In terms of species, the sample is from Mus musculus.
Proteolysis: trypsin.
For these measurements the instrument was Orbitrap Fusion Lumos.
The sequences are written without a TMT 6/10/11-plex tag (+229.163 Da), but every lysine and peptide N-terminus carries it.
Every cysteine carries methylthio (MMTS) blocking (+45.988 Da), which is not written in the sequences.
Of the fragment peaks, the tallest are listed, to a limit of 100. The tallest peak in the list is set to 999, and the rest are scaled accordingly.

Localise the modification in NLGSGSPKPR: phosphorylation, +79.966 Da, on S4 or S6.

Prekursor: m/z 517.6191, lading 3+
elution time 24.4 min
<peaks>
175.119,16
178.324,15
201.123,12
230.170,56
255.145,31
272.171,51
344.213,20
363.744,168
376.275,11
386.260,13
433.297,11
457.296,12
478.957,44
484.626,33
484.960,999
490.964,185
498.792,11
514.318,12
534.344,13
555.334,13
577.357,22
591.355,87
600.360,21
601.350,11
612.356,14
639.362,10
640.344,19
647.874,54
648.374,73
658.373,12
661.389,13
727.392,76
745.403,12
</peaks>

S6 accounts for b4 at 601.350 and b5 at 658.373, which S4 cannot do. Position of the modification: S6. Written out: NLGSGS[Phospho]PKPR.

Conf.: almost certain, 99%
Explained peaks: precursor-98(3+) (484.960); y4(2+) (363.744); b8-98(2+) (591.355); b6-98 (727.392); whole tag (230.170); y2 (272.171); y2-17 (255.145); b1 (344.213); b8(2+) (640.344); y1 (175.119); y9-98(2+) (555.334); b3 (514.318); b2 (457.296); b5 (658.373); b4 (601.350); y8-98(2+) (498.792)